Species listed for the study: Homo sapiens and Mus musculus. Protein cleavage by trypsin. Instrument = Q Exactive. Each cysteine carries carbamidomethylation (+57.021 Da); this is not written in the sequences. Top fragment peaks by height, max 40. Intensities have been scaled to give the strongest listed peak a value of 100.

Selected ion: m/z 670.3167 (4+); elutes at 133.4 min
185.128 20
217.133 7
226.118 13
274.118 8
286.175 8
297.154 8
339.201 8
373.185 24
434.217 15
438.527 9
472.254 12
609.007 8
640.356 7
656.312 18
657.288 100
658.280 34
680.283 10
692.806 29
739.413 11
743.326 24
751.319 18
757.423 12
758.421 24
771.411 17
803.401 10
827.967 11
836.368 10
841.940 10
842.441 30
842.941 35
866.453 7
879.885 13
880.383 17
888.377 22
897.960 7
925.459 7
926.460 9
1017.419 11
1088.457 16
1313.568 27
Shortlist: {"IATPFQVYSWTAPQAEHAMDCVR": "very strong, 99%"}
Modifications: only the fixed ones; Elemental formula: C119H176N32O35S2; Calculated mass: 2677.2417 Da; Explained intensity: 64%; Bonds covered: 14 of 22; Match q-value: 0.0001; Measured neutral mass: 2677.238 Da; Order taken from the database: I1-A2, P4-V7, P13-Q14, M19-D20, C21-R23
Ions assigned: 434.217: y3 | 680.283: y5 | 751.319: y6 | 888.377: y7 | 1017.419: y8 | 1088.457: y9 | 1313.568: y11 | 657.288: y11++ | 438.527: y11+++ | 692.806: y12++ | 743.326: y13++ | 836.368: y14++ | 879.885: y15++ | 185.128: b2 | 286.175: b3 | 757.423: b7 | 739.413: b7-H2O | 226.118: int PQ | 274.118: int SW | 297.154: int APQ | 373.185: int PFQ | 472.254: int PFQV | 880.383: y15++ 13C